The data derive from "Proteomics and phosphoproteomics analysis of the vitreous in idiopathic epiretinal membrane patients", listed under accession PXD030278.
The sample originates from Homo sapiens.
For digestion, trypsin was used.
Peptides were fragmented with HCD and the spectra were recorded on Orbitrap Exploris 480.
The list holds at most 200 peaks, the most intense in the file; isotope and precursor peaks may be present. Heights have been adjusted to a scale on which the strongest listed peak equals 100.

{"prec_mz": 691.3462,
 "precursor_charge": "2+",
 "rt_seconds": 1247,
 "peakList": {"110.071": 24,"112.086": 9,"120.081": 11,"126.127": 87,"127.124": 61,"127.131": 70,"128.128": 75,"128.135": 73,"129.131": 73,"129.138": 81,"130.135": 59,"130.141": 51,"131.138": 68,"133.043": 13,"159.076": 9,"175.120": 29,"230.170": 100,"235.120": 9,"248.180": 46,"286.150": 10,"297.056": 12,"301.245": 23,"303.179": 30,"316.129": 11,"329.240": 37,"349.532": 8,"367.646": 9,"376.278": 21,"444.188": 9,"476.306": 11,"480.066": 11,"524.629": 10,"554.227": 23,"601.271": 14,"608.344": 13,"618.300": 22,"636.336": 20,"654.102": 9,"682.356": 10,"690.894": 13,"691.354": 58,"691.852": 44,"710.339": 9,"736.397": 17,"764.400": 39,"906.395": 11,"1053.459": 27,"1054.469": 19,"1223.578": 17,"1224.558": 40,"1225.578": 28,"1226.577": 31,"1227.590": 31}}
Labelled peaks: 112.086: imm R-NH3; 120.081: imm F; 126.127: reporter ion; 127.124: reporter ion; 127.131: reporter ion; 128.128: reporter ion; 128.135: reporter ion; 129.131: reporter ion; 129.138: reporter ion; 130.135: reporter ion; 130.141: reporter ion; 131.138: reporter ion; 133.043: imm C(cam); 175.120: y1; 230.170: intact tag; 286.150: y2-NH3; 301.245: a1; 303.179: y2; 329.240: b1; 444.188: int QPW[+31.9898]; 476.306: b2; 601.271: y4-NH3; 608.344: a3; 618.300: y4; 636.336: b3; 691.354: prec²⁺; 691.852: prec²⁺+i; 764.400: b4; 906.395: y6; 1053.459: y7; 1054.469: y7+i
Ranked matches: {"[+229.1629]-VFC[+57.0215]QPW[+31.9898]QR": "90%"}
Mods: a TMT 6/10/11-plex tag on the N-terminus, carbamidomethylation on C3 and dioxidation on W6
Share of listed intensity explained: 76%
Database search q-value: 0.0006
From protein: Complement factor I (CFI, P05156)
Observed mass: 1380.678 Da
Order not shown by the fragments: P5-W6